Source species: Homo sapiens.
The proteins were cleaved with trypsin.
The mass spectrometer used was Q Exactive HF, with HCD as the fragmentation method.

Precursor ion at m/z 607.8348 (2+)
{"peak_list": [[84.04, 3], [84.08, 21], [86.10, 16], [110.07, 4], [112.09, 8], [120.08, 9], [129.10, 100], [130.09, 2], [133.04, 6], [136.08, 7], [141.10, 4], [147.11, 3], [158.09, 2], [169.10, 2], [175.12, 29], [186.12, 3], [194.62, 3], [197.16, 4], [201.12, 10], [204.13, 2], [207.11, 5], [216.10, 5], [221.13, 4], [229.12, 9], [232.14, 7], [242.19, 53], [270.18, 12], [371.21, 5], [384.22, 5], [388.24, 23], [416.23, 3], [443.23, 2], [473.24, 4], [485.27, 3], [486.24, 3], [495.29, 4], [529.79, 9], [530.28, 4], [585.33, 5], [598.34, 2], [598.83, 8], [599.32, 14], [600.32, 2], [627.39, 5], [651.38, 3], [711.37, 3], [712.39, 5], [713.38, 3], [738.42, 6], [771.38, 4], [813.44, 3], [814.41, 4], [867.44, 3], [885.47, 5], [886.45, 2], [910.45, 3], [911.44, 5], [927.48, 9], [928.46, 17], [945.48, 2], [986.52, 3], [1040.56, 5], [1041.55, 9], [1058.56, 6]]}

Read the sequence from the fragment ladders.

The precursor, m/z 607.8348 with charge state 2+, has neutral mass 1213.655 Da.

y series from the C-terminal end, starting value H2O + H+ (19.018):
y1 175.12: +156.10 = R
y3 388.24: +213.12 = possibly G + R, or N + V
y ion 945.48: +557.24 = residues not identified by this step
y ion 1058.56: +113.08 = L/I
Beyond the last y ion, up to the whole peptide (MH+): 156.10 = V with the terminal +57.02

b series | from N-terminus | start H+ (1.007):
b2 270.18: +269.17 = possibly L/I + R
b3 384.22: +114.04 = N
b4 485.27: +101.05 = T
b5 599.32: +114.05 = N
b6 712.39: +113.07 = L/I
b ion 1040.56: +328.17 = residues not identified by this step
From the last b ion up to MH+ less water: 156.09 = R

Across the two ladders, b 712.39 to the complement of y 388.24: 115.04 = D

What the steps support is [+57.0215]-VLNTNLD{213.12}R; they leave the rest open. L = Leu or Ile.

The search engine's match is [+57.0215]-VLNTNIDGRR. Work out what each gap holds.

Gap 213.12 -> GR (213.123)
The whole peptide comes to 1213.653 Da, against 1213.655 measured.

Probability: 90%
Peak labels:
- y1, 175.12
- y3, 388.24
- y7(2+), 416.23
- y8, 945.48
- y8(2+), 473.24
- y9, 1058.56
- y9(2+), 529.79
- b2, 270.18
- b3, 384.22
- b4, 485.27
- b5, 599.32
- b6, 712.39
- b9, 1040.56
- y1-NH3, 158.09
- y3-NH3, 371.21
- y4-NH3, 486.24
- y5-H2O, 598.34
- y6-NH3, 713.38
- y7-H2O, 813.44
- y7-NH3, 814.41
- y8-H2O, 927.48
- y8-NH3, 928.46
- y9-NH3, 1041.55
- a1, 129.10
- a2, 242.19
- precursor-H2O(2+), 598.83
- int(ID-CO), 201.12
- int(NT), 216.10
- int(ID), 229.12
- imm L/I, 86.10
- imm R-NH3, 112.09